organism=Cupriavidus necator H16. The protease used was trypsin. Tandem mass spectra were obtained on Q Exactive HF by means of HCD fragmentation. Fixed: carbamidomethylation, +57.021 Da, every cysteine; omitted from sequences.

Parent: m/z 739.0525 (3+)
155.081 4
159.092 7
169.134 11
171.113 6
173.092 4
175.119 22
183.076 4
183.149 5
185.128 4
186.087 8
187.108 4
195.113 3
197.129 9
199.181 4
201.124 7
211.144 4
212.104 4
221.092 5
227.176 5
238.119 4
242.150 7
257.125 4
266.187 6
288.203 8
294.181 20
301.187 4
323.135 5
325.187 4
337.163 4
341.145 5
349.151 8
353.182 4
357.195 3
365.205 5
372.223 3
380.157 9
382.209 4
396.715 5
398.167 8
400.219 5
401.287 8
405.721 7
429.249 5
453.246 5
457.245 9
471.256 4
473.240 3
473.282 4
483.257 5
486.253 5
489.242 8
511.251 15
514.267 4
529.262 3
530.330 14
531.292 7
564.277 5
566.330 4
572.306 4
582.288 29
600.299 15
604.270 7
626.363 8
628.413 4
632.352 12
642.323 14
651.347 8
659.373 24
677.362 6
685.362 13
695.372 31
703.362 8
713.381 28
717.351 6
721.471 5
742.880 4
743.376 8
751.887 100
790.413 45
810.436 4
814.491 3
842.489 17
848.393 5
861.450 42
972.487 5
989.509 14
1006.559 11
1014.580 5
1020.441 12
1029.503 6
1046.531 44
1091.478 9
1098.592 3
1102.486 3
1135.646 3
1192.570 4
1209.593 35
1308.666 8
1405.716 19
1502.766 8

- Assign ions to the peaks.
  175.119 y1 +R, 288.203 y2 +L, 401.287 y3 +L, 530.330 y4 +E, 659.373 y5 +E, 790.413 y6 +M, 861.450 y7 +A, 989.509 y8 +Q, 1046.531 y9 +G, 1209.593 y10 +Y, 1308.666 y11 +V, 1405.716 y12 +P, 703.362 y12^2+, 1502.766 y13 +P, 751.887 y13^2+, 529.262 b6, 600.299 b7 +A, 713.381 b8 +L, 810.436 b9 +P, 1006.559 b11 +PV, 972.487 y8-17, 486.253 y8-18^2+, 1029.503 y9-17, 1192.570 y10-17, 742.880 y13-18^2+, 743.376 y13-17^2+, 183.076 b2-18, 341.145 b4-18, 398.167 b5-18, 511.251 b6-18, 582.288 b7-18, 695.372 b8-18, 173.092 a2, 572.306 a7, 169.134 PV-28 internal, 171.113 GL internal, 183.149 LP-28 internal, 185.128 LA internal, 186.087 GQ internal, 195.113 PP internal, 197.129 PV internal, 199.181 LL-28 internal, 211.144 LP internal, 221.092 YG internal, 227.176 LL internal, 242.150 GLA internal, 257.125 GQA internal, 294.181 PPV internal, 349.151 YGQ internal, 457.245 PPVY internal, 514.267 PPVYG internal, 642.323 PPVYGQ internal

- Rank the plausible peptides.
  EAGTGLALPPVYGQAMEELLR (confidence 0.99)

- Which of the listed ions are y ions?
  y1, y2, y3, y4, y5, y6, y7, y8, y9, y10, y11, y12 and y13.